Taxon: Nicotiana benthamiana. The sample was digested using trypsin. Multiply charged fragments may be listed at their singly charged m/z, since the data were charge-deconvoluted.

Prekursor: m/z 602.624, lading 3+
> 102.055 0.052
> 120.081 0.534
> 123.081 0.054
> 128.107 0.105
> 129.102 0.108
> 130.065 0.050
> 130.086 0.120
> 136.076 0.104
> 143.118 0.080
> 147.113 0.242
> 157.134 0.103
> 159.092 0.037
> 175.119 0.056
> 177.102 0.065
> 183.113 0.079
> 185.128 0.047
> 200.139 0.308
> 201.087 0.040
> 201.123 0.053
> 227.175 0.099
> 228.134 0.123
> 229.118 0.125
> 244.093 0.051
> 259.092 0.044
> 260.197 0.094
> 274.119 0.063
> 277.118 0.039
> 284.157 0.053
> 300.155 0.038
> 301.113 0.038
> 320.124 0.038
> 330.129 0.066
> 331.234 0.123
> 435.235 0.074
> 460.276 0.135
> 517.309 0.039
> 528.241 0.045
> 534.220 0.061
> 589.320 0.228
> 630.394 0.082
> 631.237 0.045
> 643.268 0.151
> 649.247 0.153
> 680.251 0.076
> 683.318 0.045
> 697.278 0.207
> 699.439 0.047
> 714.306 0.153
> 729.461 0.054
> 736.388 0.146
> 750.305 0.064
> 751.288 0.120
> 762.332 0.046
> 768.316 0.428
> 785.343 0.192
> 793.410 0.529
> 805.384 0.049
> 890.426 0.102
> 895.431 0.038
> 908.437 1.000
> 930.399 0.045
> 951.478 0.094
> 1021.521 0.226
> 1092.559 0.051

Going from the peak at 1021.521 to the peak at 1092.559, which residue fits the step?
Gap: 71.038 | Match: alanine (A) | Residue mass: 71.037

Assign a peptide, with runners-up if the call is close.
NLGNEDAAIDGFEEAIK
ID confidence: 99%
Alternatives: nothing close

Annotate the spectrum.
147.113 -> y1; 260.197 -> y2; 331.234 -> y3; 460.276 -> y4; 589.320 -> y5; 736.388 -> y6; 793.410 -> y7; 908.437 -> y8; 1021.521 -> y9; 1092.559 -> y10; 228.134 -> b2; 528.241 -> b5; 643.268 -> b6; 714.306 -> b7; 785.343 -> b8; 129.102 -> y1-H2O; 130.086 -> y1-NH3; 890.426 -> y8-H2O; 697.278 -> b7-NH3; 768.316 -> b8-NH3; 200.139 -> a2; 157.134 -> internal AI-CO; 185.128 -> internal AI; 201.087 -> internal EA; 201.123 -> internal ID-CO; 229.118 -> internal ID; 244.093 -> internal NE; 259.092 -> internal EE; 277.118 -> internal FE; 300.155 -> internal AID; 301.113 -> internal GNE; 320.124 -> internal DGF; 330.129 -> internal EEA; 102.055 -> imm. E; 120.081 -> imm. F

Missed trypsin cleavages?
No, none.

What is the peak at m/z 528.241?
The ion b5 accounts for m/z 528.241: the first 5 residues (NLGNE), charge 1+.